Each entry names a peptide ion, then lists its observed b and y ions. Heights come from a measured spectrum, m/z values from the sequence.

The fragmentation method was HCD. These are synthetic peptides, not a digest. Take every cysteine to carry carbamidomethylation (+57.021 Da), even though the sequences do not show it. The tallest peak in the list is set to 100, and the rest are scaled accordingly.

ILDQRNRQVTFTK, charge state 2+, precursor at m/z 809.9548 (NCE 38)
147.113 16 y1
227.175 13 b2
248.160 28 y2
342.202 7 b3
395.229 9 y3
448.757 13 b7^2
496.277 11 y4
512.786 9 b8^2
595.345 7 y5
612.844 8 b10^2
639.357 100 y10^2
723.404 9 y6
736.902 8 b12^2
753.413 7 y12^2
993.548 5 y8

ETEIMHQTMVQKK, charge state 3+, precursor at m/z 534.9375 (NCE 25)
147.113 6 y1
231.098 6 b2
275.208 4 y2
317.191 2 y5^2
360.140 2 b3
367.715 2 y6^2
403.266 4 y3
431.744 7 y7^2
500.274 33 y8^2
502.335 15 y4
565.794 100 y9^2
622.336 52 y10^2
633.375 9 y5
686.857 50 y11^2
728.850 2 b12^2
734.423 5 y6
737.381 9 y12^2
862.482 7 y7
970.430 1 b8
999.540 2 y8

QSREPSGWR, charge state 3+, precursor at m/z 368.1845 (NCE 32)
175.119 100 y1
301.656 6 y5^2
361.198 20 y2
372.199 3 b3
418.220 82 y3
444.228 5 y7^2
464.717 1 b8^2
487.744 37 y8^2
501.242 7 b4
505.252 60 y4
602.305 34 y5
685.326 1 b6
731.347 4 y6

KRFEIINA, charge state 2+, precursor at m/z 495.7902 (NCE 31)
204.098 48 y2
281.161 5 b4^2
285.203 4 b2
337.703 17 b5^2
394.245 12 b6^2
451.266 9 b7^2
561.314 42 b4
674.398 100 b5
787.482 76 b6
901.525 7 b7

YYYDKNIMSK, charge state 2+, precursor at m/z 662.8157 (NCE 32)
147.113 20 y1
234.145 50 y2
327.134 50 b2
360.707 3 y6^2
365.185 22 y3
418.221 5 y7^2
478.269 10 y4
490.197 3 b3
499.752 48 y8^2
581.284 47 y9^2
592.312 20 y5
605.224 4 b4
720.407 30 y6
733.319 3 b5
835.434 48 y7
847.362 10 b6
960.446 10 b7
998.498 100 y8
1091.487 5 b8
1161.561 15 y9
1178.519 1 b9